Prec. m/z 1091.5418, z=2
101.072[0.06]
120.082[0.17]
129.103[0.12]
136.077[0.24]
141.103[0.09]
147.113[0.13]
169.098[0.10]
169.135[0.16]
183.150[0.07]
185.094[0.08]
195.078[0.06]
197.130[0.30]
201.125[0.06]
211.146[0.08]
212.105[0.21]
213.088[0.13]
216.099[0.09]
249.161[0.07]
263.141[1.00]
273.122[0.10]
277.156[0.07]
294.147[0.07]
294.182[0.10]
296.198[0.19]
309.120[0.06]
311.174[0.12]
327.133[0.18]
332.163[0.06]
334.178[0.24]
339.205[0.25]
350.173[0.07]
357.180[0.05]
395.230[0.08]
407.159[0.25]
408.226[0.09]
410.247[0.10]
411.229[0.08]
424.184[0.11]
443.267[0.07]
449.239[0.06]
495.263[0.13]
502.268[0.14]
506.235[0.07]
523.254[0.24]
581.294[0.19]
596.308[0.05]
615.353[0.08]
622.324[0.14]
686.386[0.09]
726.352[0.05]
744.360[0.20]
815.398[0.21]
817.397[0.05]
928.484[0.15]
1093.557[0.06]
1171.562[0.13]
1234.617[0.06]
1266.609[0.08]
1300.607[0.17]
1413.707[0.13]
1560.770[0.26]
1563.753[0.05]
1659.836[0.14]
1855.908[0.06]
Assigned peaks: 120.082 = immonium F | 129.103 = y1-18 | 136.077 = immonium Y | 147.113 = y1 | 169.135 = internal PV-28 | 185.094 = a2 | 195.078 = b2-18 | 197.130 = internal PV | 212.105 = internal PN | 213.088 = b2 | 277.156 = y2-17 | 294.182 = y2 | 296.198 = internal PVV | 309.120 = b3-18 | 311.174 = internal NPV | 327.133 = b3 | 357.180 = internal LEN | 395.230 = y3 | 407.159 = b4-17 | 408.226 = internal PNPV | 424.184 = b4 | 443.267 = internal PVVF | 523.254 = b5 | 581.294 = y5 | 622.324 = b6 | 726.352 = y6-18 | 744.360 = y6 | 815.398 = y7 | 928.484 = y8 | 1171.562 = y10 | 1300.607 = y11 | 1413.707 = y12 | 1560.770 = y13 | 1659.836 = y14
Proposed peptide: DPNPVVFLENEIAYGETFK
P(correct): 99%
PTMs: none
Calculated mass: 2181.0630 Da
Intensity explained: 58%
Bond coverage: 15 of 18
Protein: Pyruvate dehydrogenase E1 component subunit beta (PDB1, Q5A5V6)
Location: 212-230
Species: Candida albicans

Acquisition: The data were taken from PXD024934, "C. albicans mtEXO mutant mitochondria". Source organism: Candida albicans. Digest: trypsin. Note that the data were acquired on LTQ Orbitrap Elite with HCD fragmentation.